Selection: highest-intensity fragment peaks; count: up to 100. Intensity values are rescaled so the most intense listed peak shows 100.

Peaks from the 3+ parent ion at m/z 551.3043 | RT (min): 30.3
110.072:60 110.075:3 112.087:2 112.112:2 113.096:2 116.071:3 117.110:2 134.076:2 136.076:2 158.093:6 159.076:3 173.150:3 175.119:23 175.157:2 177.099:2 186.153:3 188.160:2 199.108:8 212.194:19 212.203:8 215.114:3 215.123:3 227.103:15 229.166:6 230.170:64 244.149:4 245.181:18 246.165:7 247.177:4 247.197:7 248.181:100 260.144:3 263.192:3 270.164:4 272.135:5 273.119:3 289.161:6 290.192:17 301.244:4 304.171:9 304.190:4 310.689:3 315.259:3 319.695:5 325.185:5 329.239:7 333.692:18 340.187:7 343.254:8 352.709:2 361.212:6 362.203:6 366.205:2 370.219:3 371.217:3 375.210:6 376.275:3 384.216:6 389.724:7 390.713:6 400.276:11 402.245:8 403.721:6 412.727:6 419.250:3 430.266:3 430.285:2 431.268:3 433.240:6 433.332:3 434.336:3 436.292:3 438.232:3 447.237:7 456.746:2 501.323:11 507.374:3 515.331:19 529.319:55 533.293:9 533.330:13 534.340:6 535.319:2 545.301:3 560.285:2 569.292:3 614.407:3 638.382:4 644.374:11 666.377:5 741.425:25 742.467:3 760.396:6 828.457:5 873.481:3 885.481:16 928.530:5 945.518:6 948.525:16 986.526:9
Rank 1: (+229.16)-VAEHTGSPEILGGR
Chance of being right: 0.99
Chemical formula: C68[13C]4H119N20[15N]O23 | Calculated mass: 1650.8892 Da | Intensity explained: 53% | Backbone bonds with an ion: 12 of 13 | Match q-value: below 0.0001 | Order not fixed by the main ion series: none
Interpreted peaks: y1 at 175.119; y3 at 289.161; y4 at 402.245; y5 at 515.331; y6 at 644.374; y7 at 741.425; y7(2+) at 371.217; y8 at 828.457; y9 at 885.481; y10 at 986.526; b1 at 329.239; b2 at 400.276; b3 at 529.319; b4 at 666.377; b4(2+) at 333.692; b5(2+) at 384.216; b6(2+) at 412.727; b9(2+) at 569.292; y1-NH3 at 158.093; y2-NH3 at 215.114; y3-NH3 at 272.135; b5-H2O(2+) at 375.210; b6-H2O(2+) at 403.721; b7-H2O(2+) at 447.237; b9-H2O(2+) at 560.285; a1 at 301.244; a3 at 501.323; a4 at 638.382; parent-H2O(3+) at 545.301; internal TG at 159.076; internal PE-CO at 199.108; internal PE at 227.103; internal PEI at 340.187; imm(H) at 110.072; imm(R-NH3) at 112.087; whole tag at 230.170
Probably mixed in: (+229.16)-LIGTQADR, charge 2, m/z 551.82; its peaks: b4 at 614.407; b5 at 742.467; y7 at 760.396; b7 at 928.530

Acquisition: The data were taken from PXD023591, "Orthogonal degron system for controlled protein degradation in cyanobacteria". The sample analysed here came from Synechococcus elongatus PCC 7942 = FACHB-805. Sample conditions: strain: PCC 7942; method: TMT labelling, nanoLC-MS/MS Q Exactive HF-X, HCD DDA; mixed conditions: uninduced, 2 h induced, 4 h induced degron system (3 replicates each). The proteins had been digested by trypsin.